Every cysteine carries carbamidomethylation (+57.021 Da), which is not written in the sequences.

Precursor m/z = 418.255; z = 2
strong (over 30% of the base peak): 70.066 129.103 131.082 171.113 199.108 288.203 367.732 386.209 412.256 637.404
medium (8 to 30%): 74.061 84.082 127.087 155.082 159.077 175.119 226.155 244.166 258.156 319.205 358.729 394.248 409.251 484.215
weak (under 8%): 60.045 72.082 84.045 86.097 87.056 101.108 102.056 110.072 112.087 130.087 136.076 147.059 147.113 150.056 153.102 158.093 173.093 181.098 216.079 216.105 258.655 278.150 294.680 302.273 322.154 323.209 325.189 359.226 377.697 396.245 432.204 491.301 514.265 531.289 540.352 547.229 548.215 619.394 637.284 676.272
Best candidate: TPPKPAPK - confident
Modifications: none; Formula: C39H66N10O10; Explained intensity: 61%; Protein: Uncharacterized protein (Esi_0283_0013, D8LK88); Observed mass: 834.495 Da; Stretches of unproven order: P5-A6
Marked peaks: y1 at 147.113; y2 at 244.166; y4 at 412.256; y5 at 540.352; y6 at 637.404; y6++ at 319.205; y7++ at 367.732; b2 at 199.108; y1-H2O at 129.103; y1-NH3 at 130.087; y2-H2O at 226.155; y4-H2O at 394.248; b2-H2O at 181.098; b3-H2O at 278.150; a1 at 74.061; a2 at 171.113; precursor-H2O++ at 409.251; int. PPK at 323.209; int. PPKPA at 491.301; imm. P at 70.066; imm. K-NH3 at 84.082; imm. K at 101.108

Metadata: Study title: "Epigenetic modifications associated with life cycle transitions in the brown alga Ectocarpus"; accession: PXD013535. The sample was sourced from Ectocarpus siliculosus. Sample details: strain: Ec32; material: histones from isolated nuclei; extract: acid-extracted histones, SDS-PAGE gel band, protease digest. The protease here was trypsin. How were the spectra acquired? On Q Exactive HF-X, using HCD.